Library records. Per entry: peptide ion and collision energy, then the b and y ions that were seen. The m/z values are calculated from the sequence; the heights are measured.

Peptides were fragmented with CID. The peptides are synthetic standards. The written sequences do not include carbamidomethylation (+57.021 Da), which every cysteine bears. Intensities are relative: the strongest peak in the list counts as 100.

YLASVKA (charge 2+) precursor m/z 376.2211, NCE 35
218.15	1	y2
277.15	55	b2
317.22	2	y3
331.70	9	b6++
348.19	6	b3
404.25	9	y4
435.22	1	b4
475.29	100	y5
534.29	2	b5
588.37	4	y6
662.39	2	b6

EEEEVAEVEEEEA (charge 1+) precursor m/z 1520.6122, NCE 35
517.18	2	b4
616.25	8	b5
687.28	11	b6
705.29	3	y6
816.33	32	b7
834.34	4	y7
905.37	10	y8
915.39	58	b8
1004.44	3	y9
1044.44	42	b9
1133.48	2	y10
1173.48	45	b10
1262.53	2	y11
1302.52	90	b11
1431.56	100	b12

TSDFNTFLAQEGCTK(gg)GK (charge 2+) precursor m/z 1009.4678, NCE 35
304.11	3	b3
446.27	8	y3
451.18	7	b4
546.76	2	y9++
547.32	13	y4
565.23	4	b5
603.30	7	y10++
666.27	7	b6
676.84	3	y11++
707.35	8	y5
727.36	5	y12++
764.37	53	y6
784.38	15	y13++
813.34	9	b7
857.91	12	y14++
893.41	54	y7
907.90	10	b15++
915.43	17	y15++
926.43	17	b8
936.42	5	b16++
958.94	13	y16++
997.46	5	b9
1021.47	16	y8
1092.51	100	y9
1125.52	6	b10
1205.59	58	y10
1254.56	15	b11
1311.59	5	b12
1352.66	37	y11
1453.71	17	y12
1471.62	6	b13
1567.75	12	y13
1714.82	5	y14
1814.80	9	b15
1871.82	3	b16

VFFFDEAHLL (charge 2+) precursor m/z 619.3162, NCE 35
245.19	3	y2
247.14	25	b2
349.18	6	y6++
382.24	5	y3
394.21	13	b3
453.28	6	y4
496.25	26	y8++
497.23	8	b8++
541.28	8	b4
553.77	28	b9++
569.78	13	y9++
582.32	14	y5
656.31	5	b5
697.35	24	y6
785.35	3	b6
844.42	43	y7
856.39	4	b7
991.49	100	y8
993.45	11	b8
1106.53	6	b9
1138.56	4	y9

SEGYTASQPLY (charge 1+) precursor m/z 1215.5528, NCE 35
392.22	18	y3
437.17	2	b4
520.28	18	y4
538.21	4	b5
607.31	7	y5
609.25	13	b6
678.35	17	y6
696.28	6	b7
779.39	16	y7
824.34	100	b8
921.39	4	b9
942.46	2	y8
999.48	13	y9
1034.48	45	b10

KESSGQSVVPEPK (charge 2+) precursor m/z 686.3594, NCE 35
244.17	59	y2
258.14	3	b2
345.18	2	b3
373.21	2	y3
470.26	81	y4
470.76	15	y9++
489.23	3	b5
557.79	3	y11++
569.33	29	y5
613.31	2	b12++
617.29	6	b6
622.31	3	y12++
668.40	25	y6
704.32	2	b7
755.43	14	y7
803.39	23	b8
883.49	5	y8
902.46	100	b9
940.51	12	y9
999.51	3	b10
1027.54	11	y10
1114.57	35	y11
1128.55	96	b11
1225.61	3	b12
1243.62	33	y12

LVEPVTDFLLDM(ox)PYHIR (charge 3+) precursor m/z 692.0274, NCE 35
213.16	5	b2
342.20	6	b3
343.19	2	y5++
416.71	1	y6++
474.22	2	y7++
530.77	3	y8++
587.31	3	y9++
588.33	3	y4
639.37	1	b6
660.84	10	y10++
718.36	5	y11++
768.88	7	y12++
818.41	4	y13++
832.41	2	y6
866.94	99	y14++
901.47	1	b8
931.46	100	y15++
981.00	5	y16++

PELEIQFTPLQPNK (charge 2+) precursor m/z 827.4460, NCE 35
261.16	2	y2
340.19	18	b3
358.21	52	y3
469.23	37	b4
486.27	6	y4
582.31	26	b5
593.33	1	y10++
599.35	5	y5
696.40	100	y6
710.37	28	b6
714.40	6	y12++
797.45	58	y7
857.44	22	b7
944.52	62	y8
958.49	37	b8
1055.54	22	b9
1072.58	67	y9
1168.62	13	b10
1185.66	40	y10
1296.68	68	b11
1314.71	15	y11
1427.79	13	y12
1507.78	2	b13

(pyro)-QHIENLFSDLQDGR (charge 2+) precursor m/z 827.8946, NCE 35
232.14	2	y2
249.10	12	b2
347.17	8	y3
362.18	17	b3
475.23	11	y4
476.73	3	b8++
491.22	16	b4
588.31	28	y5
605.27	43	b5
703.34	21	y6
718.35	98	b6
772.38	4	y13++
790.37	78	y7
865.42	24	b7
937.44	100	y8
952.45	4	b8
1050.52	32	y9
1067.48	18	b9
1164.56	32	y10
1180.56	10	b10
1293.61	26	y11
1308.62	9	b11
1406.69	10	y12
1423.65	14	b12
1480.67	1	b13

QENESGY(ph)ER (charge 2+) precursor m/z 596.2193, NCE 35
175.12	2	y1
258.11	5	b2
304.16	14	y2
346.13	1	y5++
372.15	3	b3
467.67	16	y7++
501.19	8	b4
532.19	4	y8++
547.19	25	y3
588.23	100	b5
604.21	38	y4
691.24	48	y5
820.29	12	y6
888.28	2	b7
934.33	5	y7
1017.32	2	b8
1063.37	3	y8

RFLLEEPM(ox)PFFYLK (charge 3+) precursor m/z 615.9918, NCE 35
394.72	4	b6++
407.73	13	y6++
417.26	3	b3
423.26	4	y3
443.25	3	b7++
516.76	19	b8++
529.77	89	y8++
530.34	100	b4
570.33	2	y4
594.29	10	y9++
638.82	2	b10++
659.39	12	b5
712.36	4	b11++
771.90	1	y12++
788.43	72	b6
793.89	2	b12++
814.45	29	y6
850.43	4	b13++
961.49	2	y7
1032.52	4	b8
1058.54	6	y8

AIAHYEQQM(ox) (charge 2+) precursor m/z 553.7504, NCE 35
166.05	13	y1
185.13	3	b2
256.17	1	b3
294.11	22	y2
393.22	9	b4
407.20	2	b7++
422.17	17	y3
461.69	5	y7++
471.23	19	b8++
518.23	3	y8++
685.33	46	b6
714.28	7	y5
813.39	81	b7
851.34	4	y6
922.37	11	y7
941.45	100	b8